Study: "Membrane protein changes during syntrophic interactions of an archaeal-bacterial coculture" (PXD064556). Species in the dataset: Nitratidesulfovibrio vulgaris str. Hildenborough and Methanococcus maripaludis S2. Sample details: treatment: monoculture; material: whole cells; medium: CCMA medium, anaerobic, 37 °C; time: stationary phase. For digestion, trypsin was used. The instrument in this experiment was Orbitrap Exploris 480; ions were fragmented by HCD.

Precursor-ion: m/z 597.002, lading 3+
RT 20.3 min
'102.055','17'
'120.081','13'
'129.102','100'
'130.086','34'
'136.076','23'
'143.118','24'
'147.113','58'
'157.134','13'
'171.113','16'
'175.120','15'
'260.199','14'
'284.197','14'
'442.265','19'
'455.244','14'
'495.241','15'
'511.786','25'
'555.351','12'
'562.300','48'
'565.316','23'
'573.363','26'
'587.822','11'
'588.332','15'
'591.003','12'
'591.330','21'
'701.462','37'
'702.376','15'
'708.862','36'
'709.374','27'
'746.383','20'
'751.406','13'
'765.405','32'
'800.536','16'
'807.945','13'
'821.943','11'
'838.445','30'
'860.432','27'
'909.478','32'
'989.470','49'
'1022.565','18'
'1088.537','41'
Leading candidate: YRELPSNEVKAELIK, 99%
Molecular formula: C80H133N21O25 | Theoretical neutral mass: 1787.9781 Da | Cleavages seen: 9 of 14 | Source protein: Acetate--CoA ligase (acsA, Q6M0X0) | Location: 554-568 | Species: Methanococcus maripaludis | Order taken from the database: Y1-L4, P5-S6, A11-E12
Assigned peaks: 102.055: immonium E; 129.102: y1-H2O+; 130.086: y1-NH3+; 136.076: immonium Y; 147.113: y1+; 260.199: y2+; 442.265: internal KAEL; 495.241: b8++; 555.351: y5-H2O+; 562.300: b4+; 573.363: y5+; 591.003: p-H2O+++; 591.330: p-NH3+++; 701.462: y6+; 708.862: b12++; 746.383: b6+; 765.405: b13++; 800.536: y7+; 821.943: b14++; 860.432: b7+; 989.470: b8+; 1088.537: b9+